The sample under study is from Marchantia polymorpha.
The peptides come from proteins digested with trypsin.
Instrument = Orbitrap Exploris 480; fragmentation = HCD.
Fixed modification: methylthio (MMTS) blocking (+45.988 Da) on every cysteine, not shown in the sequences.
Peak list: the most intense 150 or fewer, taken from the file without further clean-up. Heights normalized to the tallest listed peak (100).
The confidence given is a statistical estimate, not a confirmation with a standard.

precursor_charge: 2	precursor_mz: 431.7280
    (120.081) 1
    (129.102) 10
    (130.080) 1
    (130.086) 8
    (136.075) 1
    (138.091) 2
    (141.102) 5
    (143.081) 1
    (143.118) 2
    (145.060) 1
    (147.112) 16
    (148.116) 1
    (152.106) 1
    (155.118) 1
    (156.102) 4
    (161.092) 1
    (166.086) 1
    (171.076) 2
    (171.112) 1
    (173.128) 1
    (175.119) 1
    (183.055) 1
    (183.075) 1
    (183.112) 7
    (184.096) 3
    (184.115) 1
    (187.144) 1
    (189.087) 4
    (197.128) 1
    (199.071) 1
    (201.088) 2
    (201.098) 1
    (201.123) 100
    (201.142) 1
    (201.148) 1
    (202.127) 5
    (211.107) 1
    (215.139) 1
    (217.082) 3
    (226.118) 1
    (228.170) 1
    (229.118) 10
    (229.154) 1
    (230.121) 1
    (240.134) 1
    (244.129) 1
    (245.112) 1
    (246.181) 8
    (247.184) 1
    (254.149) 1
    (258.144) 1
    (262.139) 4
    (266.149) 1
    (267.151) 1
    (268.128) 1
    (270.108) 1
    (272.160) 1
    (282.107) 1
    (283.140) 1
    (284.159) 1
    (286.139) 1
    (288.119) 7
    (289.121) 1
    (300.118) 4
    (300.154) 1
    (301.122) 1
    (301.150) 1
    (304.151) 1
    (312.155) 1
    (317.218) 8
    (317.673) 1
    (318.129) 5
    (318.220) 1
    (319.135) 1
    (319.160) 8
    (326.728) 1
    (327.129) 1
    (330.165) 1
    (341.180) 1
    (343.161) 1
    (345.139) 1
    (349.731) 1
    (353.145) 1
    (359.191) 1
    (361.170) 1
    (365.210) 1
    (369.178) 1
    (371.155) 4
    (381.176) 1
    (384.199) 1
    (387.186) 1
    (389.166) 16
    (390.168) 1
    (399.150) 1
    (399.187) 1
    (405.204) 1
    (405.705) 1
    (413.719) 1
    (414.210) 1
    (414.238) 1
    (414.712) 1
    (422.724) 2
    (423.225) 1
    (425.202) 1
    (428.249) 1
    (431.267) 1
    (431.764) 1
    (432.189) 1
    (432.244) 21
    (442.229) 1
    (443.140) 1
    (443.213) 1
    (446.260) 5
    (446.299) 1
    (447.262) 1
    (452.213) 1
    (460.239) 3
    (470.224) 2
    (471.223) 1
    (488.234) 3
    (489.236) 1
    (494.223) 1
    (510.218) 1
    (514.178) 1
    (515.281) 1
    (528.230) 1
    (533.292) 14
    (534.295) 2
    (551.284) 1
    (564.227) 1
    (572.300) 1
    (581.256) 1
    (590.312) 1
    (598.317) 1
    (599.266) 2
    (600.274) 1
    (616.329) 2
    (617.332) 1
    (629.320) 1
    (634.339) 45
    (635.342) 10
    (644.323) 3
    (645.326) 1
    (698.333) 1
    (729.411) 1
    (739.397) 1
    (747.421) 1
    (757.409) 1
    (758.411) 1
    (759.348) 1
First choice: DLTSEAVK (confidence 99%)
Formula: C36H63N9O15; Monoisotopic mass: 861.4444 Da; Explained intensity: 74%; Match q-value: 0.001
Annotation: 147.112: y1, 246.181: y2, 317.218: y3, 446.260: y4, 533.292: y5, 634.339: y6, 317.673: y6²⁺, 747.421: y7, 229.118: b2, 330.165: b3, 129.102: y1-H2O, 130.086: y1-NH3, 228.170: y2-H2O, 229.154: y2-NH3, 428.249: y4-H2O, 515.281: y5-H2O, 258.144: y5-H2O²⁺, 616.329: y6-H2O, 729.411: y7-H2O, 365.210: y7-H2O²⁺, 211.107: b2-H2O, 312.155: b3-H2O, 399.187: b4-H2O, 528.230: b5-H2O, 599.266: b6-H2O, 698.333: b7-H2O, 201.123: a2, 422.724: precursor-H2O²⁺, 143.118: int. AV-CO, 161.092: int. TS-CO, 171.076: int. TS-H2O, 171.112: int. AV, 183.075: int. EA-H2O, 187.144: int. LT-CO, 189.087: int. TS, 197.128: int. LT-H2O, 199.071: int. SE-H2O, 201.088: int. EA, 215.139: int. LT, 217.082: int. SE, 270.108: int. SEA-H2O, 288.119: int. SEA, 300.118: int. TSE-H2O, 300.154: int. EAV, 318.129: int. TSE, 387.186: int. SEAV, 389.166: int. TSEA, 148.116: y1+i, 202.127: a2+i, 230.121: b2+i, 247.184: y2+i, 289.121: int. SEA+i, 301.122: int. TSE-H2O+i, 318.220: y3+i, 319.135: int. TSE+i, 390.168: int. TSEA+i, 423.225: precursor-H2O²⁺+i, 447.262: y4+i, 534.295: y5+i, 600.274: b6-H2O+i, 617.332: y6-H2O+i, 635.342: y6+i